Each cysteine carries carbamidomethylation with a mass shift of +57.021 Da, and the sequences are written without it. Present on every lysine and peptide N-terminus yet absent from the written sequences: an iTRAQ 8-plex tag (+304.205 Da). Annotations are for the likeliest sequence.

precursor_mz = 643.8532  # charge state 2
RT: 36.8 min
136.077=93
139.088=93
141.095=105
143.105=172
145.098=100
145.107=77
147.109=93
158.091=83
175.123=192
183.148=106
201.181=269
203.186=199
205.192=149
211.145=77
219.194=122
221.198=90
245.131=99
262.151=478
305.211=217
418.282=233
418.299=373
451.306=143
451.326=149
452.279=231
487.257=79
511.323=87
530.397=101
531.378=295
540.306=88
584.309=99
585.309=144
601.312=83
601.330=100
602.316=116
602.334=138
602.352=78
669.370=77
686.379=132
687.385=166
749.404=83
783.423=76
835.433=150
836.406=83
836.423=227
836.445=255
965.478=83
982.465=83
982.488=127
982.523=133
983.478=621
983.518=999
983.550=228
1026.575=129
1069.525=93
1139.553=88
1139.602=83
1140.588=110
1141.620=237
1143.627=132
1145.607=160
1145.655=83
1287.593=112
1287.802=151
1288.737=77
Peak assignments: y1-NH3 158.091, y2 262.151, intact tag 305.211, b1 452.279, y4-NH3 487.257, a2 511.323, y5-NH3 584.309, y5 601.330, b3 686.379, b4 783.423, y7 835.433
Likeliest peptide: FSFPLESR
Match confidence: probable, 90%
Chemical formula: C53[13C]7H91N14[15N]O16 | Theoretical neutral mass: 1285.6973 Da | Mass error: -4.3 ppm | Share of listed intensity explained: 17% | Bond coverage: 4 of 7 | From protein: MYB binding protein 1a (MYBBP1A, A0ABI8AC58) | Protein positions: 504-511 | Observed mass: 1285.692 Da | Order not fixed by the main ion series: S2-F3, L5-E6, S7-R8

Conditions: Species of origin: Felis catus. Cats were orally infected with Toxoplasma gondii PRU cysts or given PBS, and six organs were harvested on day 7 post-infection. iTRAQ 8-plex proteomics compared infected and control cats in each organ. The proteins had been digested by trypsin. The measurements were made on TripleTOF 5600.